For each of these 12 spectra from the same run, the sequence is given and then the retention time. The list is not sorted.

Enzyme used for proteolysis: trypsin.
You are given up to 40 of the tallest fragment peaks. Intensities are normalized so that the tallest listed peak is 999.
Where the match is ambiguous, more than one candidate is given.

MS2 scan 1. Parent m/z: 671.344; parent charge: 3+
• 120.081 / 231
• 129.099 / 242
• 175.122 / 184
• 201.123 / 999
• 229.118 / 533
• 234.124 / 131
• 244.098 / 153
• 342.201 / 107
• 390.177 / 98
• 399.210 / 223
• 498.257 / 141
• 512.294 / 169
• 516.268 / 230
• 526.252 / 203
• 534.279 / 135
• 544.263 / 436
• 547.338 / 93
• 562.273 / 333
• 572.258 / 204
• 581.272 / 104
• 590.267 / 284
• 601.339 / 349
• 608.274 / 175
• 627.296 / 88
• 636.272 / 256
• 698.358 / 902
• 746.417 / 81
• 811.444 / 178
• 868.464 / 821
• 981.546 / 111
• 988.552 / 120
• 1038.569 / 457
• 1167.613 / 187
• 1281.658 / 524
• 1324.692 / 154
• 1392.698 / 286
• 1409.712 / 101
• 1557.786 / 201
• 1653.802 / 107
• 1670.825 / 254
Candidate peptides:
1. DLINFQNEGLGIGEISHR: 99%
Fragment assignments:
120.081 immonium F
201.123 a2+
229.118 b2+
342.201 b3+
390.177 int NFQ
399.210 y3+
512.294 y4+
698.358 y6+
811.444 y7+
868.464 y8+
981.546 y9+
1038.569 y10+
1167.613 y11+
1281.658 y12+
1392.698 y13-NH3+
1409.712 y13+
1653.802 y15-NH3+
1670.825 y15+
Eluted at 52.6 min

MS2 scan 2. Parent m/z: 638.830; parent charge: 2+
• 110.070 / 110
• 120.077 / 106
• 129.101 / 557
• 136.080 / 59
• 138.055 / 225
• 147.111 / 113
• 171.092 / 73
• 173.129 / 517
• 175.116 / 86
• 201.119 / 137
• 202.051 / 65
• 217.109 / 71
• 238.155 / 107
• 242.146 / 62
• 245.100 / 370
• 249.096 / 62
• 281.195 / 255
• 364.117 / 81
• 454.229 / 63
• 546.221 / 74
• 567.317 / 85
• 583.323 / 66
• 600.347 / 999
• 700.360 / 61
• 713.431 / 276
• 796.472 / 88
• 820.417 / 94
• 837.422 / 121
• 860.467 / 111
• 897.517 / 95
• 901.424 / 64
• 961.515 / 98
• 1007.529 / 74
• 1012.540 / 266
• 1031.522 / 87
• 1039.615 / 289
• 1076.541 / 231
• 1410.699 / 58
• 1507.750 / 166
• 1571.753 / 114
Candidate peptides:
1. SIDTM[Oxidation]IPLQSR: 99%
Fragment assignments:
173.129 a2+
364.117 int DTM[Oxidation]
546.221 b5-H2O+
583.323 y5-NH3+
600.347 y5+
713.431 y6+
796.472 y7-CH4SO+
860.467 y7+
897.517 y8-CH4SO+
961.515 y8+
1012.540 y9-CH4SO+
1076.541 y9+
Eluted at 23.6 min

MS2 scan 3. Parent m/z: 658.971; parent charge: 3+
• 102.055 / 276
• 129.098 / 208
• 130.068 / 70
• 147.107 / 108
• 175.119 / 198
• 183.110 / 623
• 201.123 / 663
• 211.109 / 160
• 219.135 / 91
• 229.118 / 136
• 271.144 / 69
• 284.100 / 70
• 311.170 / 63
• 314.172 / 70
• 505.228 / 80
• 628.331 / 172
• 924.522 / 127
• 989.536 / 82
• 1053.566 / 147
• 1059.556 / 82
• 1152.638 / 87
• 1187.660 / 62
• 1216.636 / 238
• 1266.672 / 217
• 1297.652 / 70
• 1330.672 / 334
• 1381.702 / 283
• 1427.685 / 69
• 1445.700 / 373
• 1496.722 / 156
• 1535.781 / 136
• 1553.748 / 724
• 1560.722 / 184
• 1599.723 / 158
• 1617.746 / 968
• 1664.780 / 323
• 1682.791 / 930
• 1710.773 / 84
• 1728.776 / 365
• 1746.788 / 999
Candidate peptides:
1. EVEGDDNYERPVM[Oxidation]IHR: 99%
Fragment assignments:
102.055 a1+
175.119 y1+
201.123 a2+
211.109 b2-H2O+
229.118 b2+
924.522 y7+
1053.566 y8+
1216.636 y9+
1266.672 y10-CH4SO+
1330.672 y10+
1381.702 y11-CH4SO+
1427.685 y11-H2O+
1445.700 y11+
1496.722 y12-CH4SO+
1553.748 y13-CH4SO+
1560.722 y12+
1599.723 y13-H2O+
1617.746 y13+
1682.791 y14-CH4SO+
1728.776 y14-H2O+
1746.788 y14+
Eluted at 7.4 min

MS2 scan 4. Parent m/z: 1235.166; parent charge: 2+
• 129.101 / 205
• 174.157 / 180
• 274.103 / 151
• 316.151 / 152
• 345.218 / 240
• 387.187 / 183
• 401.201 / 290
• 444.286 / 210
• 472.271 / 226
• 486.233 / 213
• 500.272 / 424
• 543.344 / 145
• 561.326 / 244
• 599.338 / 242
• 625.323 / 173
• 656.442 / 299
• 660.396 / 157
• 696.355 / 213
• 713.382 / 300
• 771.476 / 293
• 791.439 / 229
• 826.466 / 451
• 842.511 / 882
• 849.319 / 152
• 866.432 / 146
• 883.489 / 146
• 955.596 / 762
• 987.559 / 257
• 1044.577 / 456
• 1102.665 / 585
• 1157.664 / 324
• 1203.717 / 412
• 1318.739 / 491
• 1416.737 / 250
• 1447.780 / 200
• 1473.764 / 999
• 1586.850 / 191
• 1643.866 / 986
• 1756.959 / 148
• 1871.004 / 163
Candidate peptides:
1. AITDVVNIGIGGSDLGPVMVTEALK: 99%
Fragment assignments:
129.101 y1-H2O+
316.151 int TDV
401.201 b4+
500.272 b5+
561.326 y5+
599.338 b6+
660.396 y6+
696.355 b7-NH3+
713.382 b7+
791.439 y7+
826.466 b8+
883.489 b9+
987.559 y9+
1044.577 y10+
1157.664 y11+
1416.737 y14+
1473.764 y15+
1586.850 y16+
1643.866 y17+
1756.959 y18+
1871.004 y19+
Eluted at 81.7 min

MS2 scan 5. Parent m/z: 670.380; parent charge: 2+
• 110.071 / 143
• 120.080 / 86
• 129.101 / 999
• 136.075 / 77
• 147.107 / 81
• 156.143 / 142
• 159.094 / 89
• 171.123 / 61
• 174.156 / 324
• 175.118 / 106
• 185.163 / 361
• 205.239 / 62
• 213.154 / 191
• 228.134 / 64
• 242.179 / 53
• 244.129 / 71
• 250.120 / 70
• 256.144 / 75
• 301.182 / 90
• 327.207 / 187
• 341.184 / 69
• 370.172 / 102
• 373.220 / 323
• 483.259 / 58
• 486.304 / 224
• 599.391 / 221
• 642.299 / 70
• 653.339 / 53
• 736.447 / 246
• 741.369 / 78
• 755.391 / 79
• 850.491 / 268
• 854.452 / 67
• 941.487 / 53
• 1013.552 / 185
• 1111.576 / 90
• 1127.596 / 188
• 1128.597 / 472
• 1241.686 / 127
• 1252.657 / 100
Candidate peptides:
1. VINYNHLLPTR: 99%
Fragment assignments:
110.071 immonium H
136.075 immonium Y
175.118 y1+
185.163 a2+
228.134 int IN
327.207 b3+
373.220 y3+
486.304 y4+
599.391 y5+
736.447 y6+
741.369 b6+
850.491 y7+
854.452 b7+
1013.552 y8+
1127.596 y9+
Eluted at 24.9 min

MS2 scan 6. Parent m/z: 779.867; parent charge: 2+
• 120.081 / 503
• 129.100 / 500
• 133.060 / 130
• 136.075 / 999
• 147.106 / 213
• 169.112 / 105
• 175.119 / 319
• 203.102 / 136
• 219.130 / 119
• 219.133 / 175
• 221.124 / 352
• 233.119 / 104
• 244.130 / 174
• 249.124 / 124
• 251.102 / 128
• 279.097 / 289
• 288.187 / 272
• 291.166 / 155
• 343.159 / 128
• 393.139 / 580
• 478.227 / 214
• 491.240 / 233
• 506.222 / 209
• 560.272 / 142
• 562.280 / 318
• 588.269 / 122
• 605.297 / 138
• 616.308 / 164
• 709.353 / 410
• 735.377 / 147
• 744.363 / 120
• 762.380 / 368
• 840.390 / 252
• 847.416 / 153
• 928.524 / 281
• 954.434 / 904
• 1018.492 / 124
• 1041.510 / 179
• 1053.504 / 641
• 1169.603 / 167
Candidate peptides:
1. YDNLVNMFAEASGK: 99%
Fragment assignments:
120.081 immonium F
129.100 y1-H2O+
136.075 immonium Y
251.102 a2+
279.097 b2+
291.166 y3+
343.159 int DNL
393.139 b3+
478.227 a4+
491.240 y5+
506.222 b4+
562.280 y6+
588.269 b5-NH3+
605.297 b5+
709.353 y7+
840.390 y8+
954.434 y9+
1053.504 y10+
Eluted at 55.4 min

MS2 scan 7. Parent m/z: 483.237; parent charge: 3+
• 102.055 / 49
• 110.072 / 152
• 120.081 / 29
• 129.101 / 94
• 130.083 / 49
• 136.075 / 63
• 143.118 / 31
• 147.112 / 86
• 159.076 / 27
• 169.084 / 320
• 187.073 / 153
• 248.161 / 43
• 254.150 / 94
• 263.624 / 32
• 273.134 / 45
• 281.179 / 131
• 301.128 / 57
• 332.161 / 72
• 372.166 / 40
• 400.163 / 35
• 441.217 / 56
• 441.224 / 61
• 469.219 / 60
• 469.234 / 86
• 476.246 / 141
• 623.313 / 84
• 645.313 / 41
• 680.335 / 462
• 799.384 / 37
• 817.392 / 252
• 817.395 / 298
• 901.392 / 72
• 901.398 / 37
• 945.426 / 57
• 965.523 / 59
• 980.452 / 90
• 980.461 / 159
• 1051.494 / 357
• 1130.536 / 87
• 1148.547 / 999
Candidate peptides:
1. EGIPAYHGFGGNTK: 99%
Fragment assignments:
102.055 a1+
110.072 immonium H
120.081 immonium F
129.101 y1-H2O+
136.075 immonium Y
147.112 y1+
159.076 a2+
187.073 b2+
248.161 y2+
273.134 int YH-CO
301.128 int YH
332.161 y7-NH3++
372.166 int AYH
469.219 int PAYH
476.246 y5+
623.313 y6+
680.335 y7+
799.384 y8-H2O+
817.395 y8+
980.461 y9+
1051.494 y10+
1130.536 y11-H2O+
1148.547 y11+
Eluted at 15.1 min

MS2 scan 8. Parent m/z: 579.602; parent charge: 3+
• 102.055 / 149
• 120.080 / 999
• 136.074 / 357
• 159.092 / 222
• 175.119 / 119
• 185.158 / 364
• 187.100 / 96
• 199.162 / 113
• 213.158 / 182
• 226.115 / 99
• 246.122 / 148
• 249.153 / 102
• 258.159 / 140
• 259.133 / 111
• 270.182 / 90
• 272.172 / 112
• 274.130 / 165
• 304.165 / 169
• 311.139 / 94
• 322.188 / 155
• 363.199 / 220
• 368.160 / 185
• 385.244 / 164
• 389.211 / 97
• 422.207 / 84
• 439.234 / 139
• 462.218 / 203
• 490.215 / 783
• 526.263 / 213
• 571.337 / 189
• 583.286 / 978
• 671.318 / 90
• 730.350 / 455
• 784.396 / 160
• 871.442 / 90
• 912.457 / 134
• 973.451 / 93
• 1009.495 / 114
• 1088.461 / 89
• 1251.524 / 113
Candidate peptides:
1. LVSWYDNEFGYSTR: 99%
Fragment assignments:
102.055 immonium E
120.080 immonium F
136.074 immonium Y
159.092 immonium W
175.119 y1+
213.158 b2+
258.159 y2-H2O+
363.199 y3+
368.160 int FGY
526.263 y4+
583.286 y5+
730.350 y6+
973.451 y8+
1088.461 y9+
1251.524 y10+
Eluted at 46.5 min

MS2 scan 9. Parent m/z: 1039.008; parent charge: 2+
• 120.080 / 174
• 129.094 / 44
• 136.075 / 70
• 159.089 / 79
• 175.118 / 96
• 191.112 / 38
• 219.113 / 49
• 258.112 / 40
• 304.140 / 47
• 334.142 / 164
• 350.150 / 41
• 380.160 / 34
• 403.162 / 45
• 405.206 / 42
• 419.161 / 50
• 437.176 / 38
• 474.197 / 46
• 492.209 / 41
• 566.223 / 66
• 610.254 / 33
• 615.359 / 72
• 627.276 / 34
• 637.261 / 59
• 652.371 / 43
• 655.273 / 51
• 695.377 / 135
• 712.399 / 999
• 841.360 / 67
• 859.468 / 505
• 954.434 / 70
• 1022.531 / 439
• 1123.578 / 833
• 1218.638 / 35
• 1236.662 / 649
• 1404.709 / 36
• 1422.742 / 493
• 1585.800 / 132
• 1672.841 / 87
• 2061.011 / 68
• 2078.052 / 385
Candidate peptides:
1. FADASYWLTYFPPLTER: 99%
Fragment assignments:
120.080 immonium F
136.075 immonium Y
159.089 immonium W
175.118 y1+
219.113 b2+
334.142 b3+
350.150 int YW
405.206 y3+
474.197 b5-H2O+
492.209 b5+
627.276 a6+
637.261 b6-H2O+
655.273 b6+
695.377 y6-NH3+
712.399 y6+
859.468 y7+
954.434 b8+
1022.531 y8+
1123.578 y9+
1236.662 y10+
1422.742 y11+
1585.800 y12+
1672.841 y13+
Eluted at 83.5 min

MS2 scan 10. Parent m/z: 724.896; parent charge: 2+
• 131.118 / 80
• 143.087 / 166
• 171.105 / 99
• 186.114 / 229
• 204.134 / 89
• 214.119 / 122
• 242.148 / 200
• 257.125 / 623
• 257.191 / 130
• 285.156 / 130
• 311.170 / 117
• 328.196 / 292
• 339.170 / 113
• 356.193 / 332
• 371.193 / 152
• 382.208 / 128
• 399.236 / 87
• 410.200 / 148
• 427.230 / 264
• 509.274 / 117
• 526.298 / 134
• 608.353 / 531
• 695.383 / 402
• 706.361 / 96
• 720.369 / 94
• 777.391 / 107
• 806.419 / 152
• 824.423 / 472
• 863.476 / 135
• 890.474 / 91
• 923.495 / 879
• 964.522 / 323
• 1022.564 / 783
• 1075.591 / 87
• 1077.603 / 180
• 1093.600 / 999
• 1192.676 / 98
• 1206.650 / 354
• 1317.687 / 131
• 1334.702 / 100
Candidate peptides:
1. AANVAVVESPGHLGK: 99%
Fragment assignments:
204.134 y2+
214.119 int NV
257.125 b3+
285.156 int ANV
328.196 a4+
339.170 b4-NH3+
356.193 b4+
399.236 a5+
410.200 b5-NH3+
427.230 b5+
509.274 b6-NH3+
526.298 b6+
608.353 y6+
695.383 y7+
806.419 y8-H2O+
824.423 y8+
923.495 y9+
1022.564 y10+
1075.591 y11-H2O+
1093.600 y11+
1192.676 y12+
Eluted at 11.1 min

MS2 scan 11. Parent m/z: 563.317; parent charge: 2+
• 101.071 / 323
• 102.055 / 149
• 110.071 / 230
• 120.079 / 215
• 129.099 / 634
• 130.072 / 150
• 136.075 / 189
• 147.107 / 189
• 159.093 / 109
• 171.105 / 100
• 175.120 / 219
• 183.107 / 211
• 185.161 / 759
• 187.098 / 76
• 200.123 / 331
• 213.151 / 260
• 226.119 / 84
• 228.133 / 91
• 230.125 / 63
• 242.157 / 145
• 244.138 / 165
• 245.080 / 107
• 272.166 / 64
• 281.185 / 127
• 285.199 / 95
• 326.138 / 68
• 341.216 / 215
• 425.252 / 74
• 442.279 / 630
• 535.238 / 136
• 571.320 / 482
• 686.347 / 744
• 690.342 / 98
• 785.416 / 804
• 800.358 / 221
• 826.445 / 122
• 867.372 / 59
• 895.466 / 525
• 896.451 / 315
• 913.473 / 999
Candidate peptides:
1. VIQVDEPAVR: 99%
Fragment assignments:
101.071 immonium Q
102.055 immonium E
175.120 y1+
228.133 int QV
341.216 b3+
425.252 y4-NH3+
442.279 y4+
571.320 y5+
686.347 y6+
785.416 y7+
895.466 y8-H2O+
896.451 y8-NH3+
913.473 y8+
Eluted at 15.8 min

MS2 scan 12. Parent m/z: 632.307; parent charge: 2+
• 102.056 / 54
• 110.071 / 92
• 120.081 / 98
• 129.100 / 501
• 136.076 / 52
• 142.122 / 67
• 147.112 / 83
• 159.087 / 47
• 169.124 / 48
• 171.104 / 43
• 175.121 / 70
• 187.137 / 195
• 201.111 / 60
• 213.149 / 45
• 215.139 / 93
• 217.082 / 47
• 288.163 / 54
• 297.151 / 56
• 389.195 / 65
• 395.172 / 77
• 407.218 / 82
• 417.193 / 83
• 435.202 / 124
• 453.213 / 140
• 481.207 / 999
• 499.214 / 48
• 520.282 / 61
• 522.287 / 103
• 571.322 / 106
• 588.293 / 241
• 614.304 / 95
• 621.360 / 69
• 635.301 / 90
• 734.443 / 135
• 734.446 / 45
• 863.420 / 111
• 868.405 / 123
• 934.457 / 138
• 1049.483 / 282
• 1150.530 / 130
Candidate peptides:
1. LTDAEVDEMLK: 90%
Fragment assignments:
102.056 immonium E
147.112 y1+
215.139 b2+
520.282 y4+
635.301 y5+
863.420 y7+
934.457 y8+
1049.483 y9+
1150.530 y10+
Eluted at 35.4 min